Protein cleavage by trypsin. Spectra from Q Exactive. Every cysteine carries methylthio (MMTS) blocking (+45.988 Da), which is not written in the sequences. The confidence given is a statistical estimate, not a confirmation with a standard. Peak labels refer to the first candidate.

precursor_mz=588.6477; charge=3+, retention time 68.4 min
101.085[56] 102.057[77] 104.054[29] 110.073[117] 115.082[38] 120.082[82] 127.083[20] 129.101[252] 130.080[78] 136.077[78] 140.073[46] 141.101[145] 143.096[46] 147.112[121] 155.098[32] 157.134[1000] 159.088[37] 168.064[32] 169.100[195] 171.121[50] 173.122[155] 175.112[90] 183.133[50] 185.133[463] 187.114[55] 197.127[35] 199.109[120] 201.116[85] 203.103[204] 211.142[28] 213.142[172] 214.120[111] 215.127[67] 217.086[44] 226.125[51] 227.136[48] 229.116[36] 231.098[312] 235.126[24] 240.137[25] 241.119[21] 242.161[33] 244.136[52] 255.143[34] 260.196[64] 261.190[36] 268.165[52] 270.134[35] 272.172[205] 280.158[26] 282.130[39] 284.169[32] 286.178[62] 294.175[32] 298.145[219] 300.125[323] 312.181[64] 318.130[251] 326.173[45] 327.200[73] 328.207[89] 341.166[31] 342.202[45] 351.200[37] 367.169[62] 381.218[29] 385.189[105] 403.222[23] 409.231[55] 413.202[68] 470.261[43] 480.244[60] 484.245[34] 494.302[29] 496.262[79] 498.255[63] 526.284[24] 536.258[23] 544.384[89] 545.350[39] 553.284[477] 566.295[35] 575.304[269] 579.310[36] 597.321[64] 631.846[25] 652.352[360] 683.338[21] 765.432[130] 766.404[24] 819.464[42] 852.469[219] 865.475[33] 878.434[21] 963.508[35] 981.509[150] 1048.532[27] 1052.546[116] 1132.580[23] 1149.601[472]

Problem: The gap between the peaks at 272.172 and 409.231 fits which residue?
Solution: Gap 137.059: histidine (H), residue mass 137.059.

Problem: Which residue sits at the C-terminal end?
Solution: It is arginine (R).

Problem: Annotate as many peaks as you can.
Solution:
- 272.172: y2+
- 409.231: y3+
- 496.262: y4+
- 553.284: y5+
- 652.352: y6+
- 765.432: y7+
- 852.469: y8+
- 981.509: y9+
- 1052.546: y10+
- 1149.601: y11+
- 575.304: y11++
- 631.846: y12++
- 286.178: b3+
- 255.143: y2-NH3+
- 536.258: y5-NH3+
- 963.508: y9-H2O+
- 1132.580: y11-NH3+
- 566.295: y11-H2O++
- 268.165: b3-H2O+
- 484.245: b5-H2O+
- 597.321: b6-H2O+
- 157.134: a2+
- 203.103: internal-TE-CO
- 211.142: internal-LP
- 231.098: internal-TE
- 318.130: internal-TES
- 498.255: internal-PAESL
- 110.073: H immonium

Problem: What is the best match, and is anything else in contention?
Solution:
1. AITESLPAESLVGSHPR | high, 99%

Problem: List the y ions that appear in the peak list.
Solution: y2, y3, y4, y5, y6, y7, y8, y9, y10, y11 and y12.

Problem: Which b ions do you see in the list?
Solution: b3.

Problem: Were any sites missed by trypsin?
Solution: None present.

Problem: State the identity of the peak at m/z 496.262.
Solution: Assignment for m/z 496.262: y4+, i.e. the last 4 residues (SHPR), charge 1+.